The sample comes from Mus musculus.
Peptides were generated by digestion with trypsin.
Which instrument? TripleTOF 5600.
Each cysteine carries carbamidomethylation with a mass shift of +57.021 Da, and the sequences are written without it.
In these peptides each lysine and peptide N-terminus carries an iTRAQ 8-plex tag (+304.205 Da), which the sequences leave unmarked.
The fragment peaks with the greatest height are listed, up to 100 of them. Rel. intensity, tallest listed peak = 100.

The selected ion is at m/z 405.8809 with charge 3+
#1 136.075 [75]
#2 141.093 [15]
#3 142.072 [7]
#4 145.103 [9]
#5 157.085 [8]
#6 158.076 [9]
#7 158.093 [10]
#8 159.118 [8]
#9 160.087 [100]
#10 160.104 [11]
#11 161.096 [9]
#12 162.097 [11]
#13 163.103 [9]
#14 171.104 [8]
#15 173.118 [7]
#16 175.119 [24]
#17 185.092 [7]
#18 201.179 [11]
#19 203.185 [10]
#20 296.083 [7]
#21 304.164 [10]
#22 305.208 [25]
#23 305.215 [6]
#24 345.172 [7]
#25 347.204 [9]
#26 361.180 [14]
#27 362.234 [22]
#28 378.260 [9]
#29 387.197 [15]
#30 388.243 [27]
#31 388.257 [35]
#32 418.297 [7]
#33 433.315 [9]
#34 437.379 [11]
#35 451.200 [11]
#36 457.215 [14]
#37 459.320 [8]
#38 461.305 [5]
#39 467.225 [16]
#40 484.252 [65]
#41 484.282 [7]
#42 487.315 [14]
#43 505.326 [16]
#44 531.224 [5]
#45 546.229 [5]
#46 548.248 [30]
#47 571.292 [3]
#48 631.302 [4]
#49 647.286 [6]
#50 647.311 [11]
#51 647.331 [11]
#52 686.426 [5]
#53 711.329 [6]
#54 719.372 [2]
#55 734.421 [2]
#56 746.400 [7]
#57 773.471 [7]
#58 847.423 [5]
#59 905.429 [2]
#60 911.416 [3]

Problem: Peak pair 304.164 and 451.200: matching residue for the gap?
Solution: The separation is 147.036, consistent with methionine (M) with oxidation at residue mass 147.035.

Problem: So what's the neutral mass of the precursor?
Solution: 1214.621 Da. Working: subtract the proton mass 1.00728 from the m/z, then multiply by 3.

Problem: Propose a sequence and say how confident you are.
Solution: TVYPM[Oxidation]ER
P(correct): 0.98

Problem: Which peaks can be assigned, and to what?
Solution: 175.12 -> y1; 304.16 -> y2; 451.20 -> y3; 548.25 -> y4; 505.33 -> b2; 158.09 -> y1-NH3; 387.20 -> y3-CH4SO; 484.25 -> y4-CH4SO; 531.22 -> y4-NH3; 647.31 -> y5-CH4SO; 487.32 -> b2-H2O; 378.26 -> a1; 136.08 -> immonium Y; 305.22 -> intact tag

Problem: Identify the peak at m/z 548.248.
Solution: Ion: y4. m/z: 548.248. Corresponds to the last 4 residues (PMER), charge 1+.

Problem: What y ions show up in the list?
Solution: y1, y2, y3 and y4.

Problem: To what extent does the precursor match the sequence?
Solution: Referenced to the computed m/z of 405.8830, the error is -5.2 ppm.

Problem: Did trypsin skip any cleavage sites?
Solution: It has none.